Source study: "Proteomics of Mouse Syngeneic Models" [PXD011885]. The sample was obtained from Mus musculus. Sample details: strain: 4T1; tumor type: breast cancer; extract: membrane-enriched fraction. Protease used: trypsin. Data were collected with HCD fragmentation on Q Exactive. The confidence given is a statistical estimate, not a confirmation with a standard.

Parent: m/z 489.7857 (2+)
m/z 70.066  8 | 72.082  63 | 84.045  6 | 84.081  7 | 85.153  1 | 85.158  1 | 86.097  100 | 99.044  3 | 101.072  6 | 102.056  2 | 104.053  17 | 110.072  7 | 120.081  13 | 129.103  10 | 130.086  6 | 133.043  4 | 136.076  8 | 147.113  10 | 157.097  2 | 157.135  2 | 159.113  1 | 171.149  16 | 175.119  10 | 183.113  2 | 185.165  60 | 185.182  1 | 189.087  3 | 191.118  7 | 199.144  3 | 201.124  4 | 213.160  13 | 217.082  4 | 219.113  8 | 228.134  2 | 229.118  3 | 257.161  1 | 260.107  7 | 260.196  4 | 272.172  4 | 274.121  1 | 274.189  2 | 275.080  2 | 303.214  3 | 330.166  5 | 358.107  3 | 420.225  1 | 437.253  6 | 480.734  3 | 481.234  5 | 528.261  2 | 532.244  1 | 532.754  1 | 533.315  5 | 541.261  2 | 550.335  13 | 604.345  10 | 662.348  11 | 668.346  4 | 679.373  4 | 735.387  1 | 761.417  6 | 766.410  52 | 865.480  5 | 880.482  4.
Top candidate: LVSELYVR (0.99)
Modifications: none; Elemental formula: C45H75N11O13; Mass error: +2.3 ppm; Intensity explained: 64%; Bond coverage: 7 of 7; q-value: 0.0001; From protein: Cox18 protein (Cox18, B7ZNW4); Location: 152-159; Measured neutral mass: 977.557 Da
Explained peaks:
- y1, 175.119
- y2, 274.189
- y3, 437.253
- y4, 550.335
- y5, 679.373
- y6, 766.410
- y7, 865.480
- b2, 213.160
- y2-NH3, 257.161
- y3-NH3, 420.225
- y4-NH3, 533.315
- y5-NH3, 662.348
- a2, 185.165
- internal SE-CO, 189.087
- internal SE, 217.082
- internal SEL, 330.166
- imm(V), 72.082
- imm(E-H2O), 84.045
- imm(L/I), 86.097
- imm(E), 102.056
- imm(Y), 136.076